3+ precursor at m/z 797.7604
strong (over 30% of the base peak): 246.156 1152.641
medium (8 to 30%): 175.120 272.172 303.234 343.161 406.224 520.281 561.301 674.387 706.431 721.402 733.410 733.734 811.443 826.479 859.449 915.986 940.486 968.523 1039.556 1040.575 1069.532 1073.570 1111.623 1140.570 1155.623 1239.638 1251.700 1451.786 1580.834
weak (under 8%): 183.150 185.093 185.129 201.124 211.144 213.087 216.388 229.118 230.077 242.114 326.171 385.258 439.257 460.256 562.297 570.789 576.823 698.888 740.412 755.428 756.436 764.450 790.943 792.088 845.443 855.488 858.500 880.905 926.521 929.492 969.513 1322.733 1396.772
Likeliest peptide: NDLLQRLDALVAEEHLTVDAR - 0.99
Formula: C102H171N31O35; Theoretical neutral mass: 2390.2554 Da; Mass error: +1.7 ppm; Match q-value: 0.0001; Protein: ADP-sugar pyrophosphatase (NUDT5, Q9UKK9); Position in protein: 176-196; Organism: Homo sapiens
Peaks accounted for: y2+ at 246.156, b10+ at 1152.641, y5+ at 561.301, b19++ at 1073.570, y6+ at 674.387, b9+ at 1039.556, y7+ at 811.443, y10+ at 1140.570, b14+ at 1580.834, b15++ at 859.449, y1+ at 175.120, b11+ at 1251.700, b8+ at 968.523, b13+ at 1451.786, y8+ at 940.486, y9+ at 1069.532, b3+ at 343.161, b9++ at 520.281, y7++ at 406.224, b16++ at 915.986, y19+++ at 721.402, y11+ at 1239.638, precursor-NH3+++ at 792.088, y10++ at 570.789, b10++ at 576.823, b12+ at 1322.733, b2+ at 230.077, internal TV at 201.124, y4+ at 460.256, internal DL at 229.118, b6+ at 740.412, internal AL at 185.129

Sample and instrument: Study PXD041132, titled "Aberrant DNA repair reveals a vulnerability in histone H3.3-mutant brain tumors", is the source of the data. The sample was sourced from Homo sapiens. Sample conditions: strain: U2OS; material: cells (histone gel bands from total extract). The enzyme used for digestion was trypsin. Recorded with HCD fragmentation (instrument: Q Exactive HF).